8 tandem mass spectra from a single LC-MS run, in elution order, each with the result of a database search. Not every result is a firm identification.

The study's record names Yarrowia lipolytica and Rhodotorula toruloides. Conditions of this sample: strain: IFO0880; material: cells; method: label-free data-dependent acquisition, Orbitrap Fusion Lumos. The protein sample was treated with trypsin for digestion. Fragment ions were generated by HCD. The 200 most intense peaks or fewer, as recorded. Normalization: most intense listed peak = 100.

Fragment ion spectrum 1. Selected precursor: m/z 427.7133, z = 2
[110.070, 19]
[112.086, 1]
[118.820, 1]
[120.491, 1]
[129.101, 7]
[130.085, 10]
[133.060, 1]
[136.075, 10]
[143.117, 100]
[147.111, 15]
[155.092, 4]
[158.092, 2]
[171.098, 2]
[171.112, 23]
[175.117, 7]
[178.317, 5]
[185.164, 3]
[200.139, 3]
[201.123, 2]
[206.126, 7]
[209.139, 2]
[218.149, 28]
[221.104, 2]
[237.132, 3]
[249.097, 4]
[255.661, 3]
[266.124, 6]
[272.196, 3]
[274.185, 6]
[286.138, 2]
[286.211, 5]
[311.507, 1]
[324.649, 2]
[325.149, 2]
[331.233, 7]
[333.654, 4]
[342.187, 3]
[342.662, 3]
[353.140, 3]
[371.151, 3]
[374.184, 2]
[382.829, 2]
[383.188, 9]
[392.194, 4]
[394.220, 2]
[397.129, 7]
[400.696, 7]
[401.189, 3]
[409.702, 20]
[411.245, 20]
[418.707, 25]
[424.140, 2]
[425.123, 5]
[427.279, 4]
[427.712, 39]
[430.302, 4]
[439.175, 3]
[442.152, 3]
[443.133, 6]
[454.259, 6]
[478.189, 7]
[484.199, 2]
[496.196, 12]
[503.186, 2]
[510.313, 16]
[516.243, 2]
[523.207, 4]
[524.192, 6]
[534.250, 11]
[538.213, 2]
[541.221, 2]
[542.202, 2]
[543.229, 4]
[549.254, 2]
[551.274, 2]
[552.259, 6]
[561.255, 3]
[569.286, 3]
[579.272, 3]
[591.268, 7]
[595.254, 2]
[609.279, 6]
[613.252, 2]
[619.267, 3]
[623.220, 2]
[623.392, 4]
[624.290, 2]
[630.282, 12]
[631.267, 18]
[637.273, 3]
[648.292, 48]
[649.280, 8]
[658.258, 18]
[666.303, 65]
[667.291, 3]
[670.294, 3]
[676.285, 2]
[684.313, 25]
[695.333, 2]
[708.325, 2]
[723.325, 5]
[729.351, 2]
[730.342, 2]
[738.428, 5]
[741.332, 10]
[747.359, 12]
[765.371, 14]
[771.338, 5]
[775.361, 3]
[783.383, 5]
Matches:
- AVDDVIAK with an aluminium ion in place of three protons (+23.958 Da) (unlocalised) - 90%
Interpreted peaks: y(1)-H2O = 129.101 | y(1)-NH3 = 130.085 | a(2) = 143.117 | y(1) = 147.111 | b(2) = 171.112 | y(2)-H2O = 200.139 | y(2)-NH3 = 201.123 | y(2) = 218.149 | b(3) = 286.138 | y(3) = 331.233 | y(6)-H2O++ = 333.654 | y(6)++ = 342.662 | y(7)-H2O++ = 383.188 | y(7)++ = 392.194 | a(4) = 397.129 | p-H2O++ = 418.707 | b(4) = 425.123 | p++ = 427.712 | y(4) = 430.302 | a(5) = 496.196 | b(5) = 524.192 | y(5)-H2O = 551.274 | y(5)-NH3 = 552.259 | y(5) = 569.286 | a(6) = 609.279 | b(6)-H2O = 619.267 | b(6) = 637.273 | y(6)-H2O = 666.303 | y(6)-NH3 = 667.291 | y(6) = 684.313 | y(7)-H2O = 765.371 | y(7) = 783.383

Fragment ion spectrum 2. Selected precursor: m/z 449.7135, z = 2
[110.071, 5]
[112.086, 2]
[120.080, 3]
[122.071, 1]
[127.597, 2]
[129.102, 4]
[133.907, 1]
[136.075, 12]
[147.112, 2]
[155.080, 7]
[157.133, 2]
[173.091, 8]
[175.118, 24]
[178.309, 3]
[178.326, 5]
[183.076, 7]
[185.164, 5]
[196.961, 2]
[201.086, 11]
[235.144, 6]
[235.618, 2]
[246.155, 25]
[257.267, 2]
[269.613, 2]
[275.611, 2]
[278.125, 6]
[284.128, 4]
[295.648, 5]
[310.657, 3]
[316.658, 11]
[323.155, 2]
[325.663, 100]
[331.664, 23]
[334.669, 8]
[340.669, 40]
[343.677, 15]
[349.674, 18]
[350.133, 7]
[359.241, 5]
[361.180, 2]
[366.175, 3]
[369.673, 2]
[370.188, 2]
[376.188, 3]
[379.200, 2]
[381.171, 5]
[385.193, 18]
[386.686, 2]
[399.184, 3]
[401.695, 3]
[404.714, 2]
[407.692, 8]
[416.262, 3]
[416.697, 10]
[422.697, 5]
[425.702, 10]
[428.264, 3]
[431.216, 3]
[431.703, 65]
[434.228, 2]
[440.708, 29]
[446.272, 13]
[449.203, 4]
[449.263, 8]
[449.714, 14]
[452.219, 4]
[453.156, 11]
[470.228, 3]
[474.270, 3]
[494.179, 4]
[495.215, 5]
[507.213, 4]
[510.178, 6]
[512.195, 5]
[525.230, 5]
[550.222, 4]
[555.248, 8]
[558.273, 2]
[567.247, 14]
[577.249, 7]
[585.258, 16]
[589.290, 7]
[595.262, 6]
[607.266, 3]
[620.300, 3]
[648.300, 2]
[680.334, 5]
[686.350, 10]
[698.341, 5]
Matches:
- EAIDSLAR and an aluminium ion in place of three protons (+23.958 Da), position not fixed by the fragments - 90%
Interpreted peaks: immonium R-NH3 = 112.086 | a(2) = 173.091 | y(1) = 175.118 | b(2)-H2O = 183.076 | b(2) = 201.086 | y(2) = 246.155 | y(5)-H2O++ = 284.128 | y(6)-H2O++ = 340.669 | y(6)++ = 349.674 | y(3) = 359.241 | y(7)-H2O++ = 376.188 | y(7)++ = 385.193 | y(4)-H2O = 428.264 | p-H2O++ = 440.708 | y(4) = 446.272 | p++ = 449.714 | b(4) = 453.156 | y(5)-H2O = 567.247 | y(5) = 585.258 | y(6)-H2O = 680.334 | y(6) = 698.341

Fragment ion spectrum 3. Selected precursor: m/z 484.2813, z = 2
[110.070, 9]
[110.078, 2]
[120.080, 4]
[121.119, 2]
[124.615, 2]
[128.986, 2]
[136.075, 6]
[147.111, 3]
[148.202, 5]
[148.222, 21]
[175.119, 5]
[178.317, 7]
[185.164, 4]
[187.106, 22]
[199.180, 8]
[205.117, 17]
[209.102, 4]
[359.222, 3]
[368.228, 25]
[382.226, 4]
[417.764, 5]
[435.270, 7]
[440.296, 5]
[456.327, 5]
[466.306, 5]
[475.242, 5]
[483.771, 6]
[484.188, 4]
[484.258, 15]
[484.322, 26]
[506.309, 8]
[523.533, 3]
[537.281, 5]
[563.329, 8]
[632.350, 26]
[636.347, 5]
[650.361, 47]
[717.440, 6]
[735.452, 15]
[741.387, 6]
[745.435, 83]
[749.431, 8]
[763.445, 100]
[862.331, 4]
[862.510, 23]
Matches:
- LIAHAGSLVS - 99%
Mods: none
Calculated monoisotopic mass: 966.5498 Da
Bonds covered: 7 of 9
Interpreted peaks: immonium H = 110.070 | y(2)-H2O = 187.106 | a(2) = 199.180 | y(2) = 205.117 | int(AH) = 209.102 | b(8)++ = 382.226 | b(4) = 435.270 | b(5) = 506.309 | b(6) = 563.329 | b(7)-H2O = 632.350 | b(7) = 650.361 | a(8) = 735.452 | y(8) = 741.387 | b(8)-H2O = 745.435 | b(8) = 763.445 | b(9) = 862.510

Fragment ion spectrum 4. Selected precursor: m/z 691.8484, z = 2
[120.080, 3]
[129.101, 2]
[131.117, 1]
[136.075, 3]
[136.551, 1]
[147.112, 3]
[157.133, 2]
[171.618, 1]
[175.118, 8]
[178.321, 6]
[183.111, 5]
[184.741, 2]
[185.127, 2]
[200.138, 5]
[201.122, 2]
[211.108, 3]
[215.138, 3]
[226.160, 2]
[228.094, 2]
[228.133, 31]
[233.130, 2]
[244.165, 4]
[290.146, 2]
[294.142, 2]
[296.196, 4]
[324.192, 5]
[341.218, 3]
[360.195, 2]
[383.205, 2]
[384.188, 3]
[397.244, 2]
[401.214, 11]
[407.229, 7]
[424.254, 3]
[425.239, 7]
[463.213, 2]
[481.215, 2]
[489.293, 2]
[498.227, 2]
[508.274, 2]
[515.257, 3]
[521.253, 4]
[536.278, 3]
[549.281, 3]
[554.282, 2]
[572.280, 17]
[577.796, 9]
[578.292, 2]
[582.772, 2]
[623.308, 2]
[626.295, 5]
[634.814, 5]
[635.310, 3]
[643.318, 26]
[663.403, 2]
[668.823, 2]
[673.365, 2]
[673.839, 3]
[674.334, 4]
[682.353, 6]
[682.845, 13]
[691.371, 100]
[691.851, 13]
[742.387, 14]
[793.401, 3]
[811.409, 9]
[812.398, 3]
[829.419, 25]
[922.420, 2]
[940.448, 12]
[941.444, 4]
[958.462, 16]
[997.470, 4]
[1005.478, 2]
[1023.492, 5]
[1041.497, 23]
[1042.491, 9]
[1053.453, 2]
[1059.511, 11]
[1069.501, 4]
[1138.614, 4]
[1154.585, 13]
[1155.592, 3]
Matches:
- LN[Ammonia-loss]ITESVAGNPER - 25%
Interpreted peaks: y(1) = 175.118 | a(2) = 183.111 | b(2) = 211.108 | int(IT) = 215.138 | int(VAG) = 228.133 | a(3) = 296.196 | b(3) = 324.192 | y(3)-H2O = 383.205 | y(3)-NH3 = 384.188 | a(4) = 397.244 | y(3) = 401.214 | b(4)-H2O = 407.229 | b(4) = 425.239 | y(4)-NH3 = 498.227 | y(4) = 515.257 | y(10)-H2O++ = 521.253 | b(5)-H2O = 536.278 | b(5) = 554.282 | y(5) = 572.280 | y(11)-H2O++ = 577.796 | y(11)-H2O++ M+1 = 578.292 | b(6)-H2O = 623.308 | y(6)-NH3 = 626.295 | y(6) = 643.318 | p-H2O++ = 682.845 | p++ = 691.851 | y(7) = 742.387 | b(8)-H2O = 793.401 | y(8)-NH3 = 812.398 | y(8) = 829.419 | y(9)-H2O = 940.448 | y(9)-H2O M+1 = 941.444 | y(9) = 958.462 | y(10)-H2O = 1041.497 | y(10) = 1059.511 | y(11)-H2O = 1154.585 | y(11)-H2O M+1 = 1155.592

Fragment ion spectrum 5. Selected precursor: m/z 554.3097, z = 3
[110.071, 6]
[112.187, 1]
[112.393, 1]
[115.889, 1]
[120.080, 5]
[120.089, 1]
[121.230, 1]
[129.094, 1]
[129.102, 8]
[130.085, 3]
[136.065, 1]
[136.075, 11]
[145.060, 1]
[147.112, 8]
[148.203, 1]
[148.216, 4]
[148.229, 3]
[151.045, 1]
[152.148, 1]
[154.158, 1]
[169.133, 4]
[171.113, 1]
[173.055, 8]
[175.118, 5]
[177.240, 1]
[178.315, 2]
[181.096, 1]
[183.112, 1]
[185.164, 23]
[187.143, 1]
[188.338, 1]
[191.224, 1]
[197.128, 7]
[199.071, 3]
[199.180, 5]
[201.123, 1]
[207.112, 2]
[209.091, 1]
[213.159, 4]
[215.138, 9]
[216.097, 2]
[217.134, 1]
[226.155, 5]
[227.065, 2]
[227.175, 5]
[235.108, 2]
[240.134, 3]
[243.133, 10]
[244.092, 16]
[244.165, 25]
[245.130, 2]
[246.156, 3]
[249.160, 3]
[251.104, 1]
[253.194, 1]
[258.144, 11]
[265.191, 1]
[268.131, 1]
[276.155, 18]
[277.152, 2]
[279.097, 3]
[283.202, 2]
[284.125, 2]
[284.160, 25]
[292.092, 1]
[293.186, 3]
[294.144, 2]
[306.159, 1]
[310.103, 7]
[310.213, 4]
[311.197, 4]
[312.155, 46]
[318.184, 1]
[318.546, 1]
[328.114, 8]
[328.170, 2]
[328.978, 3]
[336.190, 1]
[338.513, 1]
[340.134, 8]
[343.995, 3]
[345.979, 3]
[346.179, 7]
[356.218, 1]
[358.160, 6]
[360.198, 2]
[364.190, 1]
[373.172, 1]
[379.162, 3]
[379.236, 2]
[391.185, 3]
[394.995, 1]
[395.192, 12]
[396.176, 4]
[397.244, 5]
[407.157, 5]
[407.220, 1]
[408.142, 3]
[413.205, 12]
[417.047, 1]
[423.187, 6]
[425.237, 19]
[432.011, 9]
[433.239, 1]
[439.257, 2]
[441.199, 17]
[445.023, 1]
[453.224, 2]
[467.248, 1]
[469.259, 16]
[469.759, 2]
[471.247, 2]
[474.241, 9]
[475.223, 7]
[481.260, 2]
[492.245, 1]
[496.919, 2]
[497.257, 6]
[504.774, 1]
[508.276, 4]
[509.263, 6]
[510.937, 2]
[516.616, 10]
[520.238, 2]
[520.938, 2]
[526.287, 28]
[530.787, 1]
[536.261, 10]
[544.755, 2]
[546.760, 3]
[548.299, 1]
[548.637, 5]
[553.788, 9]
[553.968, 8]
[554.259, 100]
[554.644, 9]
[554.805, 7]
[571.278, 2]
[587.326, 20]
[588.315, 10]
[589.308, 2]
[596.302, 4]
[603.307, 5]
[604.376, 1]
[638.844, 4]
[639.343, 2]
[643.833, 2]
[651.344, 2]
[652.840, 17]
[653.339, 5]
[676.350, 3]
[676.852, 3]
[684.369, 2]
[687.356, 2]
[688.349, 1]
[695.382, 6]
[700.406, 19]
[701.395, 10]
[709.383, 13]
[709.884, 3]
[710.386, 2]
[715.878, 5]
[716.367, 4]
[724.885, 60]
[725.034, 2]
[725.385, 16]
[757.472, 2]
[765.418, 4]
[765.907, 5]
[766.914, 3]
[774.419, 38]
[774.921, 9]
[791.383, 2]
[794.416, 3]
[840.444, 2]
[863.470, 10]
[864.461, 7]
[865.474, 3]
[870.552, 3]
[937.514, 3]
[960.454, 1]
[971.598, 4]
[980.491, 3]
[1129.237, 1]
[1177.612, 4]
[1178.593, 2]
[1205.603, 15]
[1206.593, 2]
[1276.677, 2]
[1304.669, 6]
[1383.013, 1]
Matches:
- LVD[Dehydrated]NEHTIRPFIPK - 55%
- LVDNE[Dehydrated]HTIRPFIPK - 30%
The doubt is over which residue is modified.
Interpreted peaks for the leading candidate: immonium H = 110.071 | immonium F = 120.080 | y(1)-H2O = 129.102 | y(1)-NH3 = 130.085 | y(1) = 147.112 | a(2) = 185.164 | b(2) = 213.159 | y(2)-H2O = 226.155 | y(2) = 244.165 | y(6)++ = 379.236 | y(13)+++ = 516.616 | p-H2O+++ = 548.299 | p-NH3+++ = 548.637 | b(11)-H2O++ = 643.833 | b(11)++ = 652.840 | b(11)++ M+1 = 653.339 | b(12)++ = 709.383 | b(12)++ M+1 = 709.884 | b(12)++ M+2 = 710.386 | y(12)-H2O++ = 715.878 | y(12)-NH3++ = 716.367 | y(12)++ = 724.885 | y(12)++ M+1 = 725.385 | y(6) = 757.472 | y(13)-H2O++ = 765.418 | y(13)-NH3++ = 765.907 | y(13)++ = 774.419 | y(13)++ M+1 = 774.921 | y(7) = 870.552 | y(8) = 971.598 | a(11) = 1276.677 | b(11) = 1304.669

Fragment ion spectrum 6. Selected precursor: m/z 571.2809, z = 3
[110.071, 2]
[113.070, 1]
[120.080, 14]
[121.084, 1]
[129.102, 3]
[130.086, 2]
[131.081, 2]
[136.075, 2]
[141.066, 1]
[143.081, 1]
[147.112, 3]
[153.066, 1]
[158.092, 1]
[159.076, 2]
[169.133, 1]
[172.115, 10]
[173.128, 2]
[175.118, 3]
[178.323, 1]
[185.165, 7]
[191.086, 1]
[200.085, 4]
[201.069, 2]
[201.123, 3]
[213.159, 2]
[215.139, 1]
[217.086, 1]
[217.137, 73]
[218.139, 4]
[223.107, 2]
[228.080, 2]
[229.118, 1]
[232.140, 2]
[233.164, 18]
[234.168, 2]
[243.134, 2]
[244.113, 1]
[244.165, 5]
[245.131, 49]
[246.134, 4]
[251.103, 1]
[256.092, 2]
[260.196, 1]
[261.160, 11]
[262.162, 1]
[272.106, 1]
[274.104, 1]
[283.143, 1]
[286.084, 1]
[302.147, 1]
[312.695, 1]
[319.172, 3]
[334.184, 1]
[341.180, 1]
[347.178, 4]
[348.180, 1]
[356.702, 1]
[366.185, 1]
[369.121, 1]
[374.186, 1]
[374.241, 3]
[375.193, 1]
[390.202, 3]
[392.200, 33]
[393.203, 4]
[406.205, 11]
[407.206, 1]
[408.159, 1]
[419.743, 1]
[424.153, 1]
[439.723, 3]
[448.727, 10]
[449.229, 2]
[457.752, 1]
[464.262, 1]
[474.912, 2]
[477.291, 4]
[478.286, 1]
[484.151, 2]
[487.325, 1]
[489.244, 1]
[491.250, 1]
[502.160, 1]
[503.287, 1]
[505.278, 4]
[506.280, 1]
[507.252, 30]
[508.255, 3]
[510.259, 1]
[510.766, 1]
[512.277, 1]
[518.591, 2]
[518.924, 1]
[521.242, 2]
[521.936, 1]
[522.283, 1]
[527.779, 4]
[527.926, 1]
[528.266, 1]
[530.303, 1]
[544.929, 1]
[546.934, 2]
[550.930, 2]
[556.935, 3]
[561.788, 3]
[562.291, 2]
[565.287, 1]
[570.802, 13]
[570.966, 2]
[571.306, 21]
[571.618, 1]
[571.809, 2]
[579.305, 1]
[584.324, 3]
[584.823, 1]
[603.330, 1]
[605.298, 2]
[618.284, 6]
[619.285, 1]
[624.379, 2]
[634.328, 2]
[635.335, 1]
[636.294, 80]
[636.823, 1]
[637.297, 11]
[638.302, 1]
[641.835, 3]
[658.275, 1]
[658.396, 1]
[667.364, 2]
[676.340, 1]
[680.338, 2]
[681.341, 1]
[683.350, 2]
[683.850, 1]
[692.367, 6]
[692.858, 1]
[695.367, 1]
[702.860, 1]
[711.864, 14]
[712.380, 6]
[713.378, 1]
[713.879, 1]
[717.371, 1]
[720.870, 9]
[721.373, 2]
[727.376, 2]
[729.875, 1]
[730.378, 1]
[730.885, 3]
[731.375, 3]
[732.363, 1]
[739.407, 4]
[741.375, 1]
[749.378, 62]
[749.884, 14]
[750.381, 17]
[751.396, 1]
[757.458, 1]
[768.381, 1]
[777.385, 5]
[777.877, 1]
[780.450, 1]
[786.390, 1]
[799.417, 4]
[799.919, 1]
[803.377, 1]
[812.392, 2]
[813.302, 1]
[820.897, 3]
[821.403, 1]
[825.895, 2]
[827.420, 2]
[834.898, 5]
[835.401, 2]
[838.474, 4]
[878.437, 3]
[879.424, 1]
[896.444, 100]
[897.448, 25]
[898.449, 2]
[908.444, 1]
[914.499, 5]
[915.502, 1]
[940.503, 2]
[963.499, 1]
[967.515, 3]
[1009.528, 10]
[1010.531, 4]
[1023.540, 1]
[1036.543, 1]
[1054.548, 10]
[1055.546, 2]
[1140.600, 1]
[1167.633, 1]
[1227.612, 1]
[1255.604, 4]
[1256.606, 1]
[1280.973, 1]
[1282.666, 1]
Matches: not identified

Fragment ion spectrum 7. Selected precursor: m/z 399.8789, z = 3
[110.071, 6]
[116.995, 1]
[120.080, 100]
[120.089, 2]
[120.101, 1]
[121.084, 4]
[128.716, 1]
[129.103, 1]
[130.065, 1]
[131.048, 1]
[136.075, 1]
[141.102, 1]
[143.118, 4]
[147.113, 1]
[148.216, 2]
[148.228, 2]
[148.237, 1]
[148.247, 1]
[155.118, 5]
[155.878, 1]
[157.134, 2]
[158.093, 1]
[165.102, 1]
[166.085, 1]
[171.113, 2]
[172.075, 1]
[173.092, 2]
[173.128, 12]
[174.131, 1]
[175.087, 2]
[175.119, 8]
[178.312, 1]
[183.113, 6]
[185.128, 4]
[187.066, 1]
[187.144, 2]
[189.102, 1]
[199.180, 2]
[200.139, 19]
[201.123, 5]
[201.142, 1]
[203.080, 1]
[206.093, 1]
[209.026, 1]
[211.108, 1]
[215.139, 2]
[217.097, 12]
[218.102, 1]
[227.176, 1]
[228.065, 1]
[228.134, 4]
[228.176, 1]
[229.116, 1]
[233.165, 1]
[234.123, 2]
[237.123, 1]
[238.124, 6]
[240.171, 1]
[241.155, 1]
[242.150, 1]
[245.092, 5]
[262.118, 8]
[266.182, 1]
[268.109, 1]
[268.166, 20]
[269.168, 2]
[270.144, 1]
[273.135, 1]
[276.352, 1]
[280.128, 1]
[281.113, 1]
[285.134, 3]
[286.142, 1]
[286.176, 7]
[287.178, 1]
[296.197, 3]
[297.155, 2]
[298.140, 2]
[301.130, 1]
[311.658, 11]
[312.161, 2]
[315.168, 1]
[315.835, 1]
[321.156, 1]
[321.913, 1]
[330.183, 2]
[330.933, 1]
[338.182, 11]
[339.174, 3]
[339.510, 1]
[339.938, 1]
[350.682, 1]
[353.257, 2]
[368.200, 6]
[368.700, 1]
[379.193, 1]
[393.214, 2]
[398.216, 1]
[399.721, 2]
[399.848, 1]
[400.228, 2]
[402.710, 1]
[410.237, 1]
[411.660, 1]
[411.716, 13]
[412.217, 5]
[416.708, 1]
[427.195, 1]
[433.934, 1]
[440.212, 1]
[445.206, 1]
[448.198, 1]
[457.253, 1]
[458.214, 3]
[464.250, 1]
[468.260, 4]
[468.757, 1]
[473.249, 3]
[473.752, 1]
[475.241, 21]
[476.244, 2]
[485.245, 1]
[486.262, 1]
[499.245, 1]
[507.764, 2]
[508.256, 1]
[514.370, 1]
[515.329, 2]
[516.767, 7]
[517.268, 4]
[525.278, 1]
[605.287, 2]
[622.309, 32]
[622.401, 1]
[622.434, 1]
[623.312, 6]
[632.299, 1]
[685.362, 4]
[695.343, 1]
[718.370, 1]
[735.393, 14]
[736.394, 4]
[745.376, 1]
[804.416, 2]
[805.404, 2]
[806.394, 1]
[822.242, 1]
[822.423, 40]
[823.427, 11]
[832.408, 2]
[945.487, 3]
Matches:
- FNISLFHYR via the M+1 peak - 99%
Mods: none
Calculated monoisotopic mass: 1195.6138 Da
Bonds covered: 8 of 8
Interpreted peaks: immonium H = 110.071 | immonium F = 120.080 | immonium F M+1 = 121.084 | immonium Y = 136.075 | y(1)-NH3 = 158.093 | int(IS-CO) = 173.128 | int(IS-CO) M+1 = 174.131 | y(1) = 175.119 | int(IS-H2O) = 183.113 | int(NI-CO) = 200.139 | int(IS) = 201.123 | int(NI-CO) M+1 = 201.142 | int(NI) = 228.134 | a(2) = 234.123 | y(3)++ = 238.124 | b(2)-NH3 = 245.092 | b(2) = 262.118 | int(HY-CO) = 273.135 | int(FH) = 285.134 | int(NIS-H2O) = 297.155 | int(HY) = 301.130 | y(4)++ = 311.658 | y(4)++ M+1 = 312.161 | int(NIS) = 315.168 | y(2)-NH3 = 321.156 | y(2) = 338.182 | y(5)++ = 368.200 | y(5)++ M+1 = 368.700 | int(LFH) = 398.216 | y(6)-H2O++ = 402.710 | y(6)++ = 411.716 | y(6)++ M+1 = 412.217 | b(4)-NH3 = 445.206 | int(FHY) = 448.198 | y(3)-NH3 = 458.214 | y(7)++ = 468.260 | y(3) = 475.241 | y(3) M+1 = 476.244 | y(8)-NH3++ = 516.767 | y(8)-NH3++ M+1 = 517.268 | y(8)++ = 525.278 | y(4)-NH3 = 605.287 | y(4) = 622.309 | y(4) M+1 = 623.312 | y(5)-NH3 = 718.370 | y(5) = 735.393 | y(5) M+1 = 736.394 | y(6)-H2O = 804.416 | y(6)-NH3 = 805.404 | y(6) = 822.423 | y(6) M+1 = 823.427

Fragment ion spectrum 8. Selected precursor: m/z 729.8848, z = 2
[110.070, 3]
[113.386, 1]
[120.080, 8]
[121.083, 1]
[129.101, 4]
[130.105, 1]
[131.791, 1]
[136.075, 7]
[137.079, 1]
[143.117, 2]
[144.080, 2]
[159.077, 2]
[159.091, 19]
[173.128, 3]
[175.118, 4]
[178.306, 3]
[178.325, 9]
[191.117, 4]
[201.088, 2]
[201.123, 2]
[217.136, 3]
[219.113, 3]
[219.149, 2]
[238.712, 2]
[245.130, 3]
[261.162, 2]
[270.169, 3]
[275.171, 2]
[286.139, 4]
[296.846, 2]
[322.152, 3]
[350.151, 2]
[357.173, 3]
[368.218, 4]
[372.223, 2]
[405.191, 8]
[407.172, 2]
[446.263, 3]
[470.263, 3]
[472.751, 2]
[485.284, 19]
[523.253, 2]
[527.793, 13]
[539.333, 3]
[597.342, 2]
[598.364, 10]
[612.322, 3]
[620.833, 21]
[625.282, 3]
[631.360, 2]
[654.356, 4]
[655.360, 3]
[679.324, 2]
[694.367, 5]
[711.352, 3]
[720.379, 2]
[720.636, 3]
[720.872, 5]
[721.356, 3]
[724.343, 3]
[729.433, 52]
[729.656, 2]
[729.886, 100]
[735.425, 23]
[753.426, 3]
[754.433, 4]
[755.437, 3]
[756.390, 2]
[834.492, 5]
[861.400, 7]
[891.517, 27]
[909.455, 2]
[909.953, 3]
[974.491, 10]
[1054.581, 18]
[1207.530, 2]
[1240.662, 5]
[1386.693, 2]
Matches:
- AFWYGVHLPNVR - 99%
Mods: none
Calculated monoisotopic mass: 1457.7568 Da
Bonds covered: 9 of 11
Interpreted peaks: immonium H = 110.070 | immonium F = 120.080 | immonium F M+1 = 121.083 | immonium Y = 136.075 | immonium Y M+1 = 137.079 | immonium W = 159.091 | y(1) = 175.118 | a(2) = 191.117 | b(2) = 219.113 | int(WY-CO) = 322.152 | int(WY) = 350.151 | y(6)++ = 368.218 | b(3) = 405.191 | int(WYG) = 407.172 | y(8)++ = 446.263 | y(4) = 485.284 | y(9)++ = 527.793 | y(5) = 598.364 | y(10)-NH3++ = 612.322 | y(10)++ = 620.833 | b(5) = 625.282 | y(11)++ = 694.367 | p-H2O++ = 720.872 | b(6) = 724.343 | p++ = 729.886 | y(6) = 735.425 | y(7) = 834.492 | b(7) = 861.400 | y(8) = 891.517 | b(8) = 974.491 | y(9) = 1054.581 | y(10) = 1240.662